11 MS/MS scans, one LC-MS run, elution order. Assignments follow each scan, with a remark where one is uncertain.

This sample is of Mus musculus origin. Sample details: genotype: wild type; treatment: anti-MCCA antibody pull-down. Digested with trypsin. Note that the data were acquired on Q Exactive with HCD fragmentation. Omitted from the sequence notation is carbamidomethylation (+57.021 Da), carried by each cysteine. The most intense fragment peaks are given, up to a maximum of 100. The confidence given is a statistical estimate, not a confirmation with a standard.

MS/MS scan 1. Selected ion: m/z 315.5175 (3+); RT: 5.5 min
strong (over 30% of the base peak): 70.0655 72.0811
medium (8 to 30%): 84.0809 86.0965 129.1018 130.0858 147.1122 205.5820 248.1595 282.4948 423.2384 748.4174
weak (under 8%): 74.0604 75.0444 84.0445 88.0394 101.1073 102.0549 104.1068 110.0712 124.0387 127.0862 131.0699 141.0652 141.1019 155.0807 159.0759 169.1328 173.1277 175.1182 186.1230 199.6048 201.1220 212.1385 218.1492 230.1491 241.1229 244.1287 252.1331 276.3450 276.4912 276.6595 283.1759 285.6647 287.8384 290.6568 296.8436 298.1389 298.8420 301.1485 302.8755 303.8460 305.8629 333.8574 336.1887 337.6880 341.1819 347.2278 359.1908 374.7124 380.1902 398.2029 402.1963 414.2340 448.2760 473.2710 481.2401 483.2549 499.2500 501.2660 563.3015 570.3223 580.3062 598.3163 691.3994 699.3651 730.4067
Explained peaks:
m/z 147.1122: y(1) +K
m/z 74.0604: y(1)^2
m/z 248.1595: y(2) +T
m/z 347.2278: y(3) +V
m/z 448.2760: y(4) +T
m/z 563.3015: y(5) +D
m/z 691.3994: y(6) +K
m/z 748.4174: y(7) +G
m/z 374.7124: y(7)^2
m/z 423.2384: y(8)^2 +P
m/z 282.4948: y(8)^3
m/z 598.3163: b(6)
m/z 129.1018: y(1)-H2O
m/z 130.0858: y(1)-NH3
m/z 230.1491: y(2)-H2O
m/z 337.6880: y(6)-NH3^2
m/z 730.4067: y(7)-H2O
m/z 414.2340: y(8)-H2O^2
m/z 580.3062: b(6)-H2O
m/z 290.6568: b(6)-H2O^2
m/z 169.1328: a(2)
m/z 570.3223: a(6)
m/z 127.0862: int(PG-CO)
m/z 155.0807: int(PG)
m/z 173.1277: int(TV-CO)
m/z 186.1230: int(GK)
m/z 201.1220: int(TV)
m/z 244.1287: int(KD)
m/z 283.1759: int(PGK)
m/z 301.1485: int(GKD)
m/z 398.2029: int(PGKD)
m/z 402.1963: int(GKDT)
m/z 499.2500: int(PGKDT)
m/z 70.0655: imm(P)
m/z 72.0811: imm(V)
m/z 84.0809: imm(K-NH3)
m/z 88.0394: imm(D)
m/z 101.1073: imm(K)
Hits:
- VPGKDTVTK, confident

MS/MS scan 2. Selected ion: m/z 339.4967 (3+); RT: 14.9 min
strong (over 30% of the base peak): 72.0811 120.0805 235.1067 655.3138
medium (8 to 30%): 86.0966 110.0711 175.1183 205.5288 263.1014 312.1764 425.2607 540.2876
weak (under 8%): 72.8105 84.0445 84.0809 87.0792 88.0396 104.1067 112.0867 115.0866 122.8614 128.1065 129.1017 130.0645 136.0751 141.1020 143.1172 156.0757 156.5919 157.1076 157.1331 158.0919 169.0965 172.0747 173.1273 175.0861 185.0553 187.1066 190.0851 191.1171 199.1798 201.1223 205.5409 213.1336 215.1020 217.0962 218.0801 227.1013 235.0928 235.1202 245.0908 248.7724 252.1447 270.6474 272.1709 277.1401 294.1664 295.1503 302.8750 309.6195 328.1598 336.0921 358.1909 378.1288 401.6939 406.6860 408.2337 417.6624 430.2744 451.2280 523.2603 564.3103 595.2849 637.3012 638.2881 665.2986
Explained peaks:
m/z 175.1183: y(1) +R
m/z 312.1764: y(2) +H
m/z 156.5919: y(2)^2
m/z 425.2607: y(3) +I
m/z 213.1336: y(3)^2
m/z 540.2876: y(4) +D
m/z 270.6474: y(4)^2
m/z 655.3138: y(5) +D
m/z 328.1598: y(5)^2
m/z 401.6939: y(6)^2 +F
m/z 215.1020: b(2) +VD
m/z 157.1076: y(1)-H2O
m/z 158.0919: y(1)-NH3
m/z 294.1664: y(2)-H2O
m/z 295.1503: y(2)-NH3
m/z 408.2337: y(3)-NH3
m/z 523.2603: y(4)-NH3
m/z 637.3012: y(5)-H2O
m/z 638.2881: y(5)-NH3
m/z 187.1066: a(2)
m/z 235.1067: int(DF-CO)
m/z 263.1014: int(DF)
m/z 378.1288: int(DFD)
m/z 72.0811: imm(V)
m/z 86.0966: imm(L/I)
m/z 88.0396: imm(D)
m/z 110.0711: imm(H)
m/z 112.0867: imm(R-NH3)
m/z 120.0805: imm(F)
Hits:
- VDFDDIHR, confident

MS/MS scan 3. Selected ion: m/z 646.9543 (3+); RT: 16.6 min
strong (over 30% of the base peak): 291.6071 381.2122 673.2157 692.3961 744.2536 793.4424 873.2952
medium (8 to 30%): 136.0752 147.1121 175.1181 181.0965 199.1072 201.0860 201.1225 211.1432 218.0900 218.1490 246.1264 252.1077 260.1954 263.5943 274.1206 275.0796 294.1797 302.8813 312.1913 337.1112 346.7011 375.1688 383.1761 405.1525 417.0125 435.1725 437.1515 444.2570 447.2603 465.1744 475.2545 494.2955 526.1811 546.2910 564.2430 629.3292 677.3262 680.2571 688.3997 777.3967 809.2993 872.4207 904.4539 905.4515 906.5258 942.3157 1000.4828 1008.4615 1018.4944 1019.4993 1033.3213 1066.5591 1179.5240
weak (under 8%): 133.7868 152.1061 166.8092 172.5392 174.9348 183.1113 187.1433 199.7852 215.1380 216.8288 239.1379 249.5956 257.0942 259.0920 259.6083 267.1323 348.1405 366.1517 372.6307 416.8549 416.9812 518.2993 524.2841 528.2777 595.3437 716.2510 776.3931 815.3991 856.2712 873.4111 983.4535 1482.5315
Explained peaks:
m/z 147.1121: y(1) +K
m/z 218.1490: y(2) +A
m/z 381.2122: y(3) +Y
m/z 494.2955: y(4) +I
m/z 595.3437: y(5) +T
m/z 692.3961: y(6) +P
m/z 346.7011: y(6)^2
m/z 793.4424: y(7) +T
m/z 906.5258: y(8) +L
m/z 1066.5591: y(9) +C
m/z 252.1077: b(2) +HN
m/z 366.1517: b(3) +N
m/z 526.1811: b(4) +C
m/z 263.5943: b(4)^2
m/z 673.2157: b(5) +M(+15.99)
m/z 337.1112: b(5)^2
m/z 744.2536: b(6) +A
m/z 372.6307: b(6)^2
m/z 873.2952: b(7) +E
m/z 437.1515: b(7)^2
m/z 1033.3213: b(8) +C
m/z 201.1225: y(2)-NH3
m/z 239.1379: y(4)-NH3^2
m/z 348.1405: b(3)-H2O
m/z 680.2571: b(6)-CH4SO
m/z 809.2993: b(7)-CH4SO
m/z 856.2712: b(7)-NH3
m/z 181.0965: int(TP-H2O)
m/z 187.1433: int(LT-CO)
m/z 199.1072: int(TP)
m/z 201.0860: int(AE)
m/z 215.1380: int(LT)
m/z 246.1264: int(CL-CO)
m/z 274.1206: int(CL)
m/z 275.0796: int(NC)
m/z 294.1797: int(LTP-H2O)
m/z 312.1913: int(LTP)
m/z 375.1688: int(CLT)
m/z 475.2545: int(PTIY)
m/z 546.2910: int(PTIYA)
m/z 136.0752: imm(Y)
Hits:
- HNNCM(+15.99)AECLTPTIYAK, confident

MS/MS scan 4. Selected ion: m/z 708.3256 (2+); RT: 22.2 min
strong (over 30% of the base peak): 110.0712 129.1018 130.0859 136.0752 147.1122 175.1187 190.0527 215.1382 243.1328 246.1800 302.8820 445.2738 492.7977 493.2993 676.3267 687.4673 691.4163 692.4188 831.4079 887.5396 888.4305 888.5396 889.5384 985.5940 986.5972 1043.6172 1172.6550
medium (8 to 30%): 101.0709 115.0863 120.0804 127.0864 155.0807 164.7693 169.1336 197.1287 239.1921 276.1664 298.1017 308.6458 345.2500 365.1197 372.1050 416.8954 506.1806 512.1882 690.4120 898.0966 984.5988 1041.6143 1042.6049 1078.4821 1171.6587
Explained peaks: -
Hits: no confident match

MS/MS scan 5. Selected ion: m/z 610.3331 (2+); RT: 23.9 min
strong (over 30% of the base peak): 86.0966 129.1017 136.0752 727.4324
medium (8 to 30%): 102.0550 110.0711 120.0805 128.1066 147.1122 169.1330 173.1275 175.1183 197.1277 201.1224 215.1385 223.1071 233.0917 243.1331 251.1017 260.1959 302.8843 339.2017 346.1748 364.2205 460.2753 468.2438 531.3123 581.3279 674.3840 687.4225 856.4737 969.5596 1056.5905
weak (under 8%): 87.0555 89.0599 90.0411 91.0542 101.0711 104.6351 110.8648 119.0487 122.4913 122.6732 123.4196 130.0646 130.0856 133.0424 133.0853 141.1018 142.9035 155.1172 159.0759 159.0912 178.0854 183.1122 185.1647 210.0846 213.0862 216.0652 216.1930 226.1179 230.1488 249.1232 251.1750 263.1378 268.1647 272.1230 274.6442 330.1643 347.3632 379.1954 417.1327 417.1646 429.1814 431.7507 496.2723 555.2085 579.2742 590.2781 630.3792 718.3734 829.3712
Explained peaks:
m/z 147.1122: y(1) +K
m/z 260.1959: y(2) +L
m/z 460.2753: y(4) +AE
m/z 531.3123: y(5) +A
m/z 630.3792: y(6) +V
m/z 727.4324: y(7) +P
m/z 364.2205: y(7)^2
m/z 856.4737: y(8) +E
m/z 969.5596: y(9) +L
m/z 1056.5905: y(10) +S
m/z 251.1017: b(2) +YS
m/z 590.2781: b(5) +LEP
m/z 129.1017: y(1)-H2O
m/z 130.0856: y(1)-NH3
m/z 233.0917: b(2)-H2O
m/z 346.1748: b(3)-H2O
m/z 223.1071: a(2)
m/z 169.1330: int(PV-CO)
m/z 173.1275: int(SL-CO)
m/z 183.1122: int(SL-H2O)
m/z 197.1277: int(PV)
m/z 201.1224: int(SL)
m/z 215.1385: int(LE-CO)
m/z 243.1331: int(LE)
m/z 268.1647: int(PVA)
m/z 272.1230: int(AAE)
m/z 330.1643: int(SLE)
m/z 339.2017: int(PVAA)
m/z 468.2438: int(PVAAE)
m/z 581.3279: int(PVAAEL)
m/z 86.0966: imm(L/I)
m/z 102.0550: imm(E)
m/z 136.0752: imm(Y)
Hits:
- YSLEPVAAELK, confident

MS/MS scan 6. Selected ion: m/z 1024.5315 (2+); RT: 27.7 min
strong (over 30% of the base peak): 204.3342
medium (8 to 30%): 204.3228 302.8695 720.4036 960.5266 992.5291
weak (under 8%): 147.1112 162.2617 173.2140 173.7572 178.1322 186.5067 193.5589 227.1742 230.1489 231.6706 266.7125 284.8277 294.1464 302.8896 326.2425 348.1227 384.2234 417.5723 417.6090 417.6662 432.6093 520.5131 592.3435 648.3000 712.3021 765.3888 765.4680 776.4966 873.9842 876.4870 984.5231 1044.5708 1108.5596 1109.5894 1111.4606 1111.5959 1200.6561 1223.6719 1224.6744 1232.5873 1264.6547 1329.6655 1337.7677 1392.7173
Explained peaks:
m/z 147.1112: y(1) +K
m/z 294.1464: y(2) +M(+15.99)
m/z 712.3021: y(6)
m/z 227.1742: b(2) +LL
m/z 326.2425: b(3) +V
m/z 592.3435: b(5) +EH
m/z 720.4036: b(6) +Q
m/z 876.4870: b(8) +GV
m/z 1223.6719: b(11) +SFL
m/z 230.1489: y(2)-CH4SO
m/z 648.3000: y(6)-CH4SO
m/z 1108.5596: y(10)-CH4SO
m/z 1264.6547: y(12)-CH4SO
m/z 1392.7173: y(13)-CH4SO
m/z 992.5291: prec-CH4SO^2
m/z 1224.6744: b(11) isotope
Hits:
- LLVEHQGVSFLLAEM(+15.99)AM(+15.99)K, fairly confident

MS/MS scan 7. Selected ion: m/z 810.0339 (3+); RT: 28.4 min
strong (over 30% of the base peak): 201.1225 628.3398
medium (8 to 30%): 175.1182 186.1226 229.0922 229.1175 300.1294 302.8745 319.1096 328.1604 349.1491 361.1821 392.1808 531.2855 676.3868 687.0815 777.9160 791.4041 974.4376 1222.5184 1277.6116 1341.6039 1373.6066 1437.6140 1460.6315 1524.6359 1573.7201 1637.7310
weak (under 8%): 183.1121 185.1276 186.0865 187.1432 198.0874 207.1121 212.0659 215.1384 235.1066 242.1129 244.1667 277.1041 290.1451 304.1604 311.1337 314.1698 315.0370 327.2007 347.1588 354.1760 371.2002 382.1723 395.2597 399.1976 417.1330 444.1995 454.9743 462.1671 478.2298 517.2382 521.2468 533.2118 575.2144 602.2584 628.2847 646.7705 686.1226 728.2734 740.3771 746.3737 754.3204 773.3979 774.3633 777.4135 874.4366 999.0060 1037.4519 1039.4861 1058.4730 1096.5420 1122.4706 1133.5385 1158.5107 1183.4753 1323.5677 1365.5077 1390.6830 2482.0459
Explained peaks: -
Hits: none found

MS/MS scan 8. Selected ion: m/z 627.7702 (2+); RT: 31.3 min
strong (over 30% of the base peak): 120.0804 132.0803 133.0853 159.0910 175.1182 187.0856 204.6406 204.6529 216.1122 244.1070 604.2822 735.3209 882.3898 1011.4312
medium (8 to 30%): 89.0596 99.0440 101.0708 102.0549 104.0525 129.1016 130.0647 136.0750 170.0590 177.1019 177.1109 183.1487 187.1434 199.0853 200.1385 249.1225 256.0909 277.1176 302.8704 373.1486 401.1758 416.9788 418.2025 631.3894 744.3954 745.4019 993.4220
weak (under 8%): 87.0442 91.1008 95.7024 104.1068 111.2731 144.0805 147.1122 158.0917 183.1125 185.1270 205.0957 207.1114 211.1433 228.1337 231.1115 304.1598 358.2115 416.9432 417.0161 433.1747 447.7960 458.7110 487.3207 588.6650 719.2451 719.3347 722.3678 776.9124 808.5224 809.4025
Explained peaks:
m/z 175.1182: y(1) +R
m/z 304.1598: y(2) +E
m/z 418.2025: y(3) +N
m/z 604.2822: y(4) +W
m/z 735.3209: y(5) +M
m/z 882.3898: y(6) +F
m/z 1011.4312: y(7) +E
m/z 244.1070: b(2) +GW
m/z 373.1486: b(3) +E
m/z 158.0917: y(1)-NH3
m/z 401.1758: y(3)-NH3
m/z 993.4220: y(7)-H2O
m/z 216.1122: a(2)
m/z 249.1225: int(EF-CO)
m/z 277.1176: int(EF)
m/z 102.0549: imm(E)
m/z 104.0525: imm(M)
m/z 120.0804: imm(F)
m/z 159.0910: imm(W)
Hits:
- GWEFMWNER, confident

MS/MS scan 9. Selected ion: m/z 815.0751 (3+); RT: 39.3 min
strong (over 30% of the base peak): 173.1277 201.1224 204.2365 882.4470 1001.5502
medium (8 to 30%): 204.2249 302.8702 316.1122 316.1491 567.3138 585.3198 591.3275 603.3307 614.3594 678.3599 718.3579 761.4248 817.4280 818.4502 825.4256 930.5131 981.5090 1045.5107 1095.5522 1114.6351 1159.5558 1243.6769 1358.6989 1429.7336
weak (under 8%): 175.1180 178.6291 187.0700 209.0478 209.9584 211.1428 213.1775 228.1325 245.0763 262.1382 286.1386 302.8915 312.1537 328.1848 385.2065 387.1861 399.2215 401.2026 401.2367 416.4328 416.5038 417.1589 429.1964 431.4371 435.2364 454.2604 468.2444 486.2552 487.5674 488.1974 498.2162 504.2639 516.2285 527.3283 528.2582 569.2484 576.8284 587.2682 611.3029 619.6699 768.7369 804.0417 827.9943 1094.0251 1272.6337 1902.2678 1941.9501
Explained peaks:
m/z 175.1180: y(1) +R
m/z 435.2364: y(3) +M(+15.99)L
m/z 591.3275: y(5) +GV
m/z 678.3599: y(6) +S
m/z 825.4256: y(7) +F
m/z 882.4470: y(8) +G
m/z 1045.5107: y(9) +Y
m/z 1159.5558: y(10) +N
m/z 1272.6337: y(11) +L
m/z 201.1224: b(2) +TV
m/z 316.1491: b(3) +D
m/z 486.2552: b(5) +IG
m/z 585.3198: b(6) +V
m/z 527.3283: y(5)-CH4SO
m/z 614.3594: y(6)-CH4SO
m/z 761.4248: y(7)-CH4SO
m/z 818.4502: y(8)-CH4SO
m/z 981.5090: y(9)-CH4SO
m/z 1095.5522: y(10)-CH4SO
m/z 468.2444: b(5)-H2O
m/z 567.3138: b(6)-H2O
m/z 173.1277: a(2)
m/z 286.1386: int(DIG)
m/z 316.1122: int(AED)
m/z 328.1848: int(VDI)
m/z 385.2065: int(VDIG)
m/z 401.2026: int(VTAE)
m/z 417.1589: int(TAED)
m/z 429.1964: int(EDAL)
Hits:
- TVDIGVVTAEDALNYGFSGVM(+15.99)LR, confident
Probable second peptide in the scan: SLADELALVDVLEDK/2 at m/z 815.44, with y(2) 262.1382, b(4) 387.1861, y(4) 504.2639, b(5) 516.2285, y(5) 603.3307, y(6) 718.3579, y(7) 817.4280, y(8) 930.5131, y(9) 1001.5502, y(10) 1114.6351, y(11) 1243.6769, y(12) 1358.6989, y(13) 1429.7336

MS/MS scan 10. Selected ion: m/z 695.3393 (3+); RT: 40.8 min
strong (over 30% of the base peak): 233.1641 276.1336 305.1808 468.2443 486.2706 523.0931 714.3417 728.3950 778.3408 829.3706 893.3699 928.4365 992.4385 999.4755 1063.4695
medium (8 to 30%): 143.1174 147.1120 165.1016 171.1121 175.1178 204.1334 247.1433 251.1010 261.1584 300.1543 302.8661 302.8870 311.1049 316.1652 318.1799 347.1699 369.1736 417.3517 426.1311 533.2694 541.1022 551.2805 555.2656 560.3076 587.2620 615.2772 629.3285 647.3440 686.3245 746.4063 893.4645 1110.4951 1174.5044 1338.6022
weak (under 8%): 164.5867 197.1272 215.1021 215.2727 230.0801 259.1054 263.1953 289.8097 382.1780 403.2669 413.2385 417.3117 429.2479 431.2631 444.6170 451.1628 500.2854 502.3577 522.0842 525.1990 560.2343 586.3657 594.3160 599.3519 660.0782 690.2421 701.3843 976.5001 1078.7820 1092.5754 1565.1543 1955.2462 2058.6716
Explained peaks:
m/z 147.1120: y(1) +K
m/z 204.1334: y(2) +G
m/z 305.1808: y(3) +T
m/z 468.2443: y(4) +Y
m/z 615.2772: y(5) +M(+15.99)
m/z 778.3408: y(6) +Y
m/z 893.3699: y(7) +D
m/z 992.4385: y(8) +V
m/z 1063.4695: y(9) +A
m/z 1338.6022: y(11) +FQ
m/z 261.1584: b(2) +FI
m/z 318.1799: b(3) +G
m/z 431.2631: b(4) +L
m/z 560.3076: b(5) +E
m/z 647.3440: b(6) +S
m/z 746.4063: b(7) +V
m/z 893.4645: b(8) +F
m/z 1092.5754: b(10) +QA
m/z 551.2805: y(5)-CH4SO
m/z 714.3417: y(6)-CH4SO
m/z 829.3706: y(7)-CH4SO
m/z 928.4365: y(8)-CH4SO
m/z 999.4755: y(9)-CH4SO
m/z 1174.5044: y(10)-NH3
m/z 587.2620: y(10)-H2O^2
m/z 629.3285: b(6)-H2O
m/z 728.3950: b(7)-H2O
m/z 233.1641: a(2)
m/z 403.2669: a(4)
m/z 143.1174: int(IG-CO)
m/z 171.1121: int(IG)
m/z 215.1021: int(VD)
m/z 247.1433: int(VF)
m/z 276.1336: int(FQ)
m/z 300.1543: int(GLE)
m/z 311.1049: int(YM(+15.99))
m/z 347.1699: int(FQA)
m/z 413.2385: int(IGLE)
m/z 426.1311: int(DYM(+15.99))
m/z 525.1990: int(VDYM(+15.99))
Hits:
- FIGLESVFQAVDYM(+15.99)YTGK, confident

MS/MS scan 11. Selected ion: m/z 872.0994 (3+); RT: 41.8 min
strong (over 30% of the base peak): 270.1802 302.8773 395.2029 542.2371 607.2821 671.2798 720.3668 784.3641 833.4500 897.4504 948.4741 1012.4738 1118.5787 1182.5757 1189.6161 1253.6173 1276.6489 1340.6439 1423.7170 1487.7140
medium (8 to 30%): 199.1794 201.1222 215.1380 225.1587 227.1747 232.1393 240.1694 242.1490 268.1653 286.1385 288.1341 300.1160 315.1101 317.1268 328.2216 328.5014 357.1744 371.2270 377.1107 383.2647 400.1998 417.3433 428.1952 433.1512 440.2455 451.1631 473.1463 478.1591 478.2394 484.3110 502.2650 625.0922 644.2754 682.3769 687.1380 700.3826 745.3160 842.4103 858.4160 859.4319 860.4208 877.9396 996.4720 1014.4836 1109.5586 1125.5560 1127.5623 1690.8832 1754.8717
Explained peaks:
m/z 232.1393: y(2) +GR
m/z 395.2029: y(3) +Y
m/z 542.2371: y(4) +M(+15.99)
m/z 671.2798: y(5) +E
m/z 784.3641: y(6) +L
m/z 897.4504: y(7) +L
m/z 1012.4738: y(8) +D
m/z 1125.5560: y(9) +L
m/z 1182.5757: y(10) +G
m/z 1253.6173: y(11) +A
m/z 1340.6439: y(12) +S
m/z 1487.7140: y(13) +F
m/z 1754.8717: y(16) +PGI
m/z 877.9396: y(16)^2
m/z 270.1802: b(3) +GVI
m/z 383.2647: b(4) +L
m/z 484.3110: b(5) +T
m/z 700.3826: b(7) +SE
m/z 860.4208: b(8) +C
m/z 1014.4836: b(10) +PG
m/z 1127.5623: b(11) +I
m/z 478.2394: y(4)-CH4SO
m/z 607.2821: y(5)-CH4SO
m/z 720.3668: y(6)-CH4SO
m/z 833.4500: y(7)-CH4SO
m/z 948.4741: y(8)-CH4SO
m/z 1118.5787: y(10)-CH4SO
m/z 1189.6161: y(11)-CH4SO
m/z 1276.6489: y(12)-CH4SO
m/z 1423.7170: y(13)-CH4SO
m/z 1690.8832: y(16)-CH4SO
m/z 682.3769: b(7)-H2O
m/z 842.4103: b(8)-H2O
m/z 996.4720: b(10)-H2O
m/z 1109.5586: b(11)-H2O
m/z 199.1794: int(IL-CO)
m/z 215.1380: int(LT)
m/z 227.1747: int(IL)
m/z 242.1490: int(AGL)
m/z 268.1653: int(PGI)
m/z 286.1385: int(GLD)
m/z 315.1101: int(CPG)
m/z 328.2216: int(ILT)
m/z 357.1744: int(AGLD)
m/z 377.1107: int(SEC)
m/z 428.1952: int(CPGI)
m/z 478.1591: int(TSEC)
m/z 502.2650: int(PGIFS)
Hits:
- GVILTSECPGIFSAGLDLLEM(+15.99)YGR, confident